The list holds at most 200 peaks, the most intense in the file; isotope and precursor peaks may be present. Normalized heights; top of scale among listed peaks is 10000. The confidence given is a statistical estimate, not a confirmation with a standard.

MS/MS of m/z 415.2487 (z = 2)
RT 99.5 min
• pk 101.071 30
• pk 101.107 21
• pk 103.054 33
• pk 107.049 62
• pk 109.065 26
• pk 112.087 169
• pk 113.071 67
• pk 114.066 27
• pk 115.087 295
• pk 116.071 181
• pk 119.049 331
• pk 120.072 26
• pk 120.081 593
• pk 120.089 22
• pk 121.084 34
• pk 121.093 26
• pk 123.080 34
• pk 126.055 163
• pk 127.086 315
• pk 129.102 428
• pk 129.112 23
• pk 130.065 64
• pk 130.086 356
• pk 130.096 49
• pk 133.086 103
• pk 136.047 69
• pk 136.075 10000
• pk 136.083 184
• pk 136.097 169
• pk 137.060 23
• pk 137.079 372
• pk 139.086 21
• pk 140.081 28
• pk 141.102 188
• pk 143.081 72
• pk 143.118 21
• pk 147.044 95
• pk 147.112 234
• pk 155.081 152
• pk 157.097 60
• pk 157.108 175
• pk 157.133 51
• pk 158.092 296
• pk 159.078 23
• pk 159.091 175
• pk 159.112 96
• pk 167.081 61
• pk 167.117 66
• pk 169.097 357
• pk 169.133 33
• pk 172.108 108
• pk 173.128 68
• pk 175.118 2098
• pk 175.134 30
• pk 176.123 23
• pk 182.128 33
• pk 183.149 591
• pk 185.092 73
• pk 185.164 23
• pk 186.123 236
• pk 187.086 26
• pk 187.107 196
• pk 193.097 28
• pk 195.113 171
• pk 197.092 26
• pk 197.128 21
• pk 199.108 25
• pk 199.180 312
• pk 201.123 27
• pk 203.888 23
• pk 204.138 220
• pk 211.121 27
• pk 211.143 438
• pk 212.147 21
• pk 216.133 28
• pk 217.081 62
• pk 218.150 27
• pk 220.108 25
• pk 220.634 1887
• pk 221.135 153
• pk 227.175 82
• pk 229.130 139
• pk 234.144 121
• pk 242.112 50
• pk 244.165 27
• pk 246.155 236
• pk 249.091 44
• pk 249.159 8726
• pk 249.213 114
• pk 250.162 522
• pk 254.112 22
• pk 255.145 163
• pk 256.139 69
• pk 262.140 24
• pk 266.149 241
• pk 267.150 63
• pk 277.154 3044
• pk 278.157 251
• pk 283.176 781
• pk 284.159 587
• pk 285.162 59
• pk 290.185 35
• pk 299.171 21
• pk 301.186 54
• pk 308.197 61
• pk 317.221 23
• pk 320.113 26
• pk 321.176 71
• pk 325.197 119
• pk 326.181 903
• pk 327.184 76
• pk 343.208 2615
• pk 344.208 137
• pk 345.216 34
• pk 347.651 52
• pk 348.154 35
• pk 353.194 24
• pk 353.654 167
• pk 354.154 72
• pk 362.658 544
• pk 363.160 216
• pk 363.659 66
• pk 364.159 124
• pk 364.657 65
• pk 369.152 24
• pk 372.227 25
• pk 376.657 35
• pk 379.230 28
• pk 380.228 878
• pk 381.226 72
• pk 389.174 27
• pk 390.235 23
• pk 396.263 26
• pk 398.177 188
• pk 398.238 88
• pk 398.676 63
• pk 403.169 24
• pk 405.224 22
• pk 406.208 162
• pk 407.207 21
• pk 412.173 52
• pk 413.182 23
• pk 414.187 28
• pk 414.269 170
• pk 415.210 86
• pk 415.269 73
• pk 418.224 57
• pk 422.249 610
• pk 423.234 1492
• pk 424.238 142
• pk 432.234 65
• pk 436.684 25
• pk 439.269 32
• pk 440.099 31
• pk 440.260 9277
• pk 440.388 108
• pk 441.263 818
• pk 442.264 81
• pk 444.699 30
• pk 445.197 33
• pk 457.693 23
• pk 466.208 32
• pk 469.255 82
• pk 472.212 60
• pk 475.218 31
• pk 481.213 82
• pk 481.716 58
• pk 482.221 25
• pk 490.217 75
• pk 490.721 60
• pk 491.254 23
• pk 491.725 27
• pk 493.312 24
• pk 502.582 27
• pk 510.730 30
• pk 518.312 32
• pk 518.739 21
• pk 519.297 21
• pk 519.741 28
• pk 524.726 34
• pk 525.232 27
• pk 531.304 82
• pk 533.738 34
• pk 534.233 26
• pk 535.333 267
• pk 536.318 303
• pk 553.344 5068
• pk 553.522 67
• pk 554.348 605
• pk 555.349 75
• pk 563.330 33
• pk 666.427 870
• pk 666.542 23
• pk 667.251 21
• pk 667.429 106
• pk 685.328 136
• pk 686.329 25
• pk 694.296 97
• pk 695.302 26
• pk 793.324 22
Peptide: YLLPPAR (near certain, 99%)
Monoisotopic mass: 828.4858 Da | Precursor mass error: -3.5 ppm | Matched intensity: 79% | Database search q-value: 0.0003 | Cleavage: one end was not made by the enzyme | Order not shown by the fragments: none
Marked peaks:
112.087,imm R-NH3
129.112,imm R
136.075,imm Y
141.102,int PA-CO
157.108,y1-H2O
158.092,y1-NH3
167.117,int PP-CO
169.097,int PA
175.118,y1
176.123,y1 isotope
183.149,int LP-CO
195.113,int PP
199.180,int LL-CO
211.143,int LP
212.147,int LP isotope
220.634,y4^2+
221.135,y4^2+ isotope
227.175,int LL
229.130,y2-NH3
246.155,y2
249.159,a2
250.162,a2 isotope
266.149,int PPA
267.150,int PPA isotope
277.154,b2
278.157,b2 isotope
308.197,int LPP
325.197,y3-H2O
326.181,y3-NH3
327.184,y3-NH3 isotope
343.208,y3
344.208,y3 isotope
372.227,b3-H2O
379.230,int LPPA
390.235,b3
422.249,y4-H2O
423.234,y4-NH3
424.238,y4-NH3 isotope
440.260,y4
441.263,y4 isotope
442.264,y4 2nd isotope
536.318,y5-NH3
553.344,y5
554.348,y5 isotope
555.349,y5 2nd isotope
666.427,y6
667.429,y6 isotope

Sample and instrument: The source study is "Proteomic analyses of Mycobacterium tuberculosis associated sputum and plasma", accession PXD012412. Organisms in this study: Mycobacterium tuberculosis and Homo sapiens. Proteins digested by filter-aided sample preparation (FASP) with trypsin; shotgun LC-MS/MS on an Ultimate 3000 nano-LC coupled to a Q Exactive mass spectrometer, data-dependent acquisition. Recorded for this sample: extract: FASP tryptic digest. The digesting enzyme was trypsin. How were the spectra acquired? On Q Exactive, using HCD.